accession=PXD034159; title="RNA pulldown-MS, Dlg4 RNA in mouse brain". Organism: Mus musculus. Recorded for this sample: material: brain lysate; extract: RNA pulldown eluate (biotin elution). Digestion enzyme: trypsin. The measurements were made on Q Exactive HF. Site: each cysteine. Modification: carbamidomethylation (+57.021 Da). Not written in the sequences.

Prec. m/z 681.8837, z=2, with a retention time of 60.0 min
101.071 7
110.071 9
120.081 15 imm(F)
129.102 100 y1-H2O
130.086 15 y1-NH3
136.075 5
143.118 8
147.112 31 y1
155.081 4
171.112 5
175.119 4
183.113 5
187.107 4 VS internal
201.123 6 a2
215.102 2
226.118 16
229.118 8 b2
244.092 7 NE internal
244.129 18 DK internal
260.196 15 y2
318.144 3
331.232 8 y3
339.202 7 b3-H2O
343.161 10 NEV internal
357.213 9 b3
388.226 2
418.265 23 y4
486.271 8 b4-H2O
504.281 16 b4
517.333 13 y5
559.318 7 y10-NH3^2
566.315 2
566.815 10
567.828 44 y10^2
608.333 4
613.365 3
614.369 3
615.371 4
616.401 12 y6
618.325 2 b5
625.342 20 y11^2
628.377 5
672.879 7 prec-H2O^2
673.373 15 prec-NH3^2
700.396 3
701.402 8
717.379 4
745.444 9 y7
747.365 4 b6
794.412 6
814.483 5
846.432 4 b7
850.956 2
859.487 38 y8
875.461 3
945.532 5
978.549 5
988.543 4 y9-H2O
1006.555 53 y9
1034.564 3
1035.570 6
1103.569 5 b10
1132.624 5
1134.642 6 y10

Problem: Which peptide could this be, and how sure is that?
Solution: LDKFNEVVSALK
ID confidence: 99%

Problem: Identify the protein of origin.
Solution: Unconventional myosin-VI (Myo6, Q64331), residues 850 to 861.

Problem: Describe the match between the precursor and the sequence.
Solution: Taking 681.8850 as the calculated m/z, the error equals -1.9 ppm.